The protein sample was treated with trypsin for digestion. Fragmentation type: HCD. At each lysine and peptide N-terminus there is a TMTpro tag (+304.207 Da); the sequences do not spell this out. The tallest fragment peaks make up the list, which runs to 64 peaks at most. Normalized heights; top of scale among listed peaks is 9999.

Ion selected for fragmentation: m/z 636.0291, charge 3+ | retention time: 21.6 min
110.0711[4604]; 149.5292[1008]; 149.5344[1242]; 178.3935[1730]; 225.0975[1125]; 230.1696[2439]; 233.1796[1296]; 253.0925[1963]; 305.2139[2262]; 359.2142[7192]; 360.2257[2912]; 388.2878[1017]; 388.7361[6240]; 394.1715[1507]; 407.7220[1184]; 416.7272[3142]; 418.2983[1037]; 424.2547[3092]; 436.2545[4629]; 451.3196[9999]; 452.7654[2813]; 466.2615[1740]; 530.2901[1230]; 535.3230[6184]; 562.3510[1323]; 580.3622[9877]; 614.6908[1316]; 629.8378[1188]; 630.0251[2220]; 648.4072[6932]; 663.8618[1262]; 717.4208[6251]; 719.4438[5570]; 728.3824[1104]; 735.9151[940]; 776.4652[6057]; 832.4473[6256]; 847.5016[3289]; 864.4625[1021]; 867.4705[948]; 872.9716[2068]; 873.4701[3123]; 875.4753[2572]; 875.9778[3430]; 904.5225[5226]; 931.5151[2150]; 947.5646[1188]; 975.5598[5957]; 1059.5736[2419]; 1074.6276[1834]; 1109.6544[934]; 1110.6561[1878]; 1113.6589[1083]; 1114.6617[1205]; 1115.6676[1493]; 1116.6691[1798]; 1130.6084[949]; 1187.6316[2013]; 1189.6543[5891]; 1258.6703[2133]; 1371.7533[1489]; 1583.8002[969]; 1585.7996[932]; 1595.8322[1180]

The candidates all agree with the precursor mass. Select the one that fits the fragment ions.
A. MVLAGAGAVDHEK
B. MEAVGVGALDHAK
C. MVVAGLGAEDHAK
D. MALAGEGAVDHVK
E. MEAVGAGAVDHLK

A: MVLAGAGAVDHEK.

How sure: near certain
Ions assigned:
| m/z | ion |
|---|---|
| 110.0711 | imm(H) |
| 225.0975 | internal DH-CO |
| 253.0925 | internal DH |
| 305.2139 | tag ion |
| 359.2142 | y3 2+ |
| 407.7220 | y4-H2O 2+ |
| 416.7272 | y4 2+ |
| 436.2545 | b1 |
| 451.3196 | y1 |
| 466.2615 | y5 2+ |
| 530.2901 | y7 2+ |
| 535.3230 | b2 |
| 562.3510 | y2-H2O |
| 580.3622 | y2 |
| 629.8378 | y10 2+ |
| 630.0251 | precursor-H2O 3+ |
| 648.4072 | b3 |
| 663.8618 | b11 2+ |
| 717.4208 | y3 |
| 719.4438 | b4 |
| 728.3824 | b12 2+ |
| 735.9151 | y12 2+ |
| 776.4652 | b5 |
| 832.4473 | y4 |
| 847.5016 | b6 |
| 904.5225 | b7 |
| 931.5151 | y5 |
| 947.5646 | a8 |
| 975.5598 | b8 |
| 1059.5736 | y7 |
| 1074.6276 | b9 |
| 1130.6084 | y8 |
| 1187.6316 | y9 |
| 1189.6543 | b10 |
| 1258.6703 | y10 |
| 1371.7533 | y11 |